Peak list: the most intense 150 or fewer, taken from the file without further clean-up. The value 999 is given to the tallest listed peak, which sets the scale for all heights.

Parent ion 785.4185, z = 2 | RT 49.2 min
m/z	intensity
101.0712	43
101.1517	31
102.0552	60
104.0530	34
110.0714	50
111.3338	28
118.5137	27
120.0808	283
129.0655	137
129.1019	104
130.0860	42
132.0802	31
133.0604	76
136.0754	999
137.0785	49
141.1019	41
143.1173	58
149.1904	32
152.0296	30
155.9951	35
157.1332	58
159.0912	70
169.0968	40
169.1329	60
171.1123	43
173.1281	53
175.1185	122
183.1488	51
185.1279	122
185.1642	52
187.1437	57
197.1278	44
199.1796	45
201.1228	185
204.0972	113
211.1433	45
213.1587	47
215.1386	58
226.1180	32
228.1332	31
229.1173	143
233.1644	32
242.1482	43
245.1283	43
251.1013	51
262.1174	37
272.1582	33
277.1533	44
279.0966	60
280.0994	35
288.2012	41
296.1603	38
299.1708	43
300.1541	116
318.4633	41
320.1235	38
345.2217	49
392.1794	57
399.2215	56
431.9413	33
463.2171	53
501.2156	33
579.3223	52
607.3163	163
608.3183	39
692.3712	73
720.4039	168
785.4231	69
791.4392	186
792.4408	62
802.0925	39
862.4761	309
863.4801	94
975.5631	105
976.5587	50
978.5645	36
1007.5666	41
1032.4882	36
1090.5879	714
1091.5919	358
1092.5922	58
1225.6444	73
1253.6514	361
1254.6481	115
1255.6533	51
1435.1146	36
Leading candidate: DLAVAHIAALDYLAGG
Assignment confidence: high
Elemental formula: C71H112N18O22; Monoisotopic mass: 1568.8199 Da; Mass error: +1.6 ppm; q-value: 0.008; Termini: one end was not made by the enzyme
Annotated peaks: int. AG-CO 101.0712 | Imm-H 110.0714 | int. AG 129.0655 | y2 133.0604 | Imm-Y 136.0754 | Imm-Y 13C 137.0785 | int. AV-CO 143.1173 | int. LA-CO 157.1332 | int. AV 171.1123 | int. LA 185.1279 | a2 201.1228 | y3 204.0972 | b2 229.1173 | int. AVA 242.1482 | int. DY-CO 251.1013 | a3 272.1582 | int. YL 277.1533 | int. DY 279.0966 | y4-H2O 299.1708 | b3 300.1541 | int. LDY 392.1794 | b4 399.2215 | int. ALDY 463.2171 | a6 579.3223 | b6 607.3163 | b6 13C 608.3183 | b7 720.4039 | b8 791.4392 | b8 13C 792.4408 | b9 862.4761 | b9 13C 863.4801 | b10 975.5631 | b10 13C 976.5587 | b11 1090.5879 | b11 13C 1091.5919 | b11 13C2 1092.5922 | b12 1253.6514 | b12 13C 1254.6481 | b12 13C2 1255.6533

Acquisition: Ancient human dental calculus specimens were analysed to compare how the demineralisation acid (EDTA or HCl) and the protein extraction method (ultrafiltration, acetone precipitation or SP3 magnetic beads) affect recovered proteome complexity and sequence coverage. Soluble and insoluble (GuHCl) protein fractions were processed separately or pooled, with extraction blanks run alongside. Experimental condition: organism: Homo sapiens; material: ancient dental calculus; protein fraction: insoluble (GuHCl). Digest: trypsin.